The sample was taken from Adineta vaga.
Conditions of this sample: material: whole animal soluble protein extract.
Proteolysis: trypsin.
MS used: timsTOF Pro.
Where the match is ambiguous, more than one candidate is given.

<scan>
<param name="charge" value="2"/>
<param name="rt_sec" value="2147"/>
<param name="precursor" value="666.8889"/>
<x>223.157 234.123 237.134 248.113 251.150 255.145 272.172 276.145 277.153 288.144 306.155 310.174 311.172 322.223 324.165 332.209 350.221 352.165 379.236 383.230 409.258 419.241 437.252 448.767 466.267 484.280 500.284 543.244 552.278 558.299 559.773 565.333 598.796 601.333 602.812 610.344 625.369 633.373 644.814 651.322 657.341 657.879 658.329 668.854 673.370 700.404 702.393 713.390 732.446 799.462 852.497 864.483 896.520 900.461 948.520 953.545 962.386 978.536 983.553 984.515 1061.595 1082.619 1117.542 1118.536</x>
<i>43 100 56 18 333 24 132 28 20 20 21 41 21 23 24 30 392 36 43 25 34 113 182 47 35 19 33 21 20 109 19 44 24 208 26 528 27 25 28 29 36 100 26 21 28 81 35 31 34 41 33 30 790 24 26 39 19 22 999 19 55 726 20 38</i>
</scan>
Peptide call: IHVSPVVTVEPR 99%
Modified residues: none
Peak identities:
ion	m/z
a2	223.157
internal HV	237.134
b2	251.150
y2-17	255.145
y2	272.172
internal HVS-18	306.155
a3	322.223
internal HVS	324.165
b3-18	332.209
b3	350.221
internal VSPV	383.230
a4	409.258
b4-18	419.241
b4	437.252
y8^2	448.767
y4	500.284
y5	601.333
y11^2	610.344
b6	633.373
parent-18^2	657.879
y6	700.404
b7	732.446
y7	799.462
y8	896.520
y9	983.553
b10	1061.595
y10	1082.619